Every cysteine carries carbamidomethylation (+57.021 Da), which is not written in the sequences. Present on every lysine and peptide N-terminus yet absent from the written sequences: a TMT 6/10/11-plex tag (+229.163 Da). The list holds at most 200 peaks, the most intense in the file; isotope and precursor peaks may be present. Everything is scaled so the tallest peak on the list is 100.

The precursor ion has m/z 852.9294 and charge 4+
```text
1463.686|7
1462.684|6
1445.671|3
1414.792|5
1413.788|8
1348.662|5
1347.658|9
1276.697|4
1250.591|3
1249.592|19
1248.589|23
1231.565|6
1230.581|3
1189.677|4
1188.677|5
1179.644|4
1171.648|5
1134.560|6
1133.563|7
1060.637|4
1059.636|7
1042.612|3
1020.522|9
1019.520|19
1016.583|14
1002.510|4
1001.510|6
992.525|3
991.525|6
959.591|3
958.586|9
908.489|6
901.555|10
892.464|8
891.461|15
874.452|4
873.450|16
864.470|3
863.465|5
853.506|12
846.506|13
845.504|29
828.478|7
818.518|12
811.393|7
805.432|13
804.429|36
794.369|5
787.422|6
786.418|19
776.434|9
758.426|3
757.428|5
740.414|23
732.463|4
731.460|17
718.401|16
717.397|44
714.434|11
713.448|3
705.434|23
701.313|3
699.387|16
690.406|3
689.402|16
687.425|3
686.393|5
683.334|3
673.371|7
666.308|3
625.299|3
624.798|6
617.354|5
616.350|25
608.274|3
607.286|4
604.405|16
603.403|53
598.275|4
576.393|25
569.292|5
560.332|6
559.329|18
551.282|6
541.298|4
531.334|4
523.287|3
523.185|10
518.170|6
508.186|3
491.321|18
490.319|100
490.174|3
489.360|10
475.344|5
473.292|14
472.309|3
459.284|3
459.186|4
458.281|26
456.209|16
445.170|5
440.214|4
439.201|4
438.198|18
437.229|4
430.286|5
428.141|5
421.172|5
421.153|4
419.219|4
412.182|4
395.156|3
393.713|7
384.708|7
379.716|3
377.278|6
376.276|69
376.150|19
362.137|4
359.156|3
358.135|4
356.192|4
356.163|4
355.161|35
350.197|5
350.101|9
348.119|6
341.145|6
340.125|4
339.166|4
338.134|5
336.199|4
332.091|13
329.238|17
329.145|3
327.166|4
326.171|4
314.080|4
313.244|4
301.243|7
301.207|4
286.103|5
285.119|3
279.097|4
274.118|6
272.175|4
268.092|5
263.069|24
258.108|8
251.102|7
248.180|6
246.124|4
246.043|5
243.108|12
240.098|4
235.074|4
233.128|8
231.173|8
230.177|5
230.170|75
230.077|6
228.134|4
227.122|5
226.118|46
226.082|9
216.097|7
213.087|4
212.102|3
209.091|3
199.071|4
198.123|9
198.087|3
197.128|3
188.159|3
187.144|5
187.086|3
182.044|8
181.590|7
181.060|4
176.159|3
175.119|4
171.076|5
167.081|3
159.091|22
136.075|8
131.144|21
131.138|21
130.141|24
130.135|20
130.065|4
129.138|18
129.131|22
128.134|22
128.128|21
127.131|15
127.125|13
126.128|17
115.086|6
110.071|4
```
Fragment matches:
376.276: y1 +K
490.319: y2 +N
603.403: y3 +I
731.460: y4 +Q
845.504: y5 +N
958.586: y6 +L
1059.636: y7 +T
1188.677: y8 +E
1413.788: y10 +PQ
329.238: b1 +V
458.281: b2 +E
559.329: b3 +T
616.350: b4 +G
717.397: b5 +T
804.429: b6 +S
891.461: b7 +S
1019.520: b8 +Q
1133.563: b9 +N
1248.589: b10 +D
1347.658: b11 +V
1462.684: b12 +D
472.309: y2-H2O
473.292: y2-NH3
713.448: y4-H2O
714.434: y4-NH3
828.478: y5-NH3
1042.612: y7-NH3
1171.648: y8-NH3
699.387: b5-H2O
786.418: b6-H2O
873.450: b7-H2O
1001.510: b8-H2O
1230.581: b10-H2O
1231.565: b10-NH3
1445.671: b12-NH3
301.243: a1
430.286: a2
531.334: a3
689.402: a5
776.434: a6
863.465: a7
991.525: a8
198.087: internal-SQ-H2O
198.123: internal-PQ-CO
216.097: internal-SQ
226.118: internal-PQ
228.134: internal-LN
230.077: internal-ND
235.074: internal-M[Oxidation]S
240.098: internal-QE-H2O
243.108: internal-QN
246.124: internal-SW-CO
258.108: internal-QE
263.069: internal-DM[Oxidation]
274.118: internal-SW
329.145: internal-NDV
332.091: internal-DM[Oxidation]S-H2O
341.145: internal-QET-H2O
350.101: internal-DM[Oxidation]S
355.161: internal-PQE
356.192: internal-LNQ
358.135: internal-QND
359.156: internal-QET
362.137: internal-VDM[Oxidation]
421.153: internal-M[Oxidation]SW
445.170: internal-SQND
456.209: internal-PQET
569.292: internal-PQETL
683.334: internal-PQETLN
159.091: imm. W
230.170: intact tag
126.128: tag reporter
127.125: tag reporter
127.131: tag reporter
128.128: tag reporter
128.134: tag reporter
129.131: tag reporter
129.138: tag reporter
130.135: tag reporter
130.141: tag reporter
131.138: tag reporter
131.144: tag reporter
227.122: internal-PQ isotope
231.173: intact tag isotope
356.163: internal-PQE isotope
377.278: y1 isotope
459.284: b2 isotope
491.321: y2 isotope
560.332: b3 isotope
604.405: y3 isotope
617.354: b4 isotope
690.406: a5 isotope
718.401: b5 isotope
732.463: y4 isotope
787.422: b6-H2O isotope
805.432: b6 isotope
846.506: y5 isotope
864.470: a7 isotope
874.452: b7-H2O isotope
892.464: b7 isotope
959.591: y6 isotope
992.525: a8 isotope
1002.510: b8-H2O isotope
1020.522: b8 isotope
1060.637: y7 isotope
1134.560: b9 isotope
1189.677: y8 isotope
1249.592: b10 isotope
1250.591: b10 2nd isotope
1348.662: b11 isotope
1414.792: y10 isotope
1463.686: b12 isotope
Suggested sequence: VETGTSSQNDVDM[Oxidation]SWIPQETLNQINK
Match confidence: 0.99
Alternatives: none close
Modifications: oxidation on M13; Share of listed intensity explained: 74%; Backbone bonds with an ion: 21 of 25; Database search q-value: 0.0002; Observed mass: 3407.688 Da

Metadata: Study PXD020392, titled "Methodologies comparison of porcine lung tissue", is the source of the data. The sample was prepared from Sus scrofa domesticus. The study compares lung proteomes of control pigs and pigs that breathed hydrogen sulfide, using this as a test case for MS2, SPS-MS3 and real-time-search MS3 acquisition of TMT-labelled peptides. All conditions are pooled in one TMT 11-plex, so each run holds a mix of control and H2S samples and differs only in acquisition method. Cleaved with trypsin. Fragmentation was carried out by HCD, with Orbitrap Fusion Lumos as the instrument.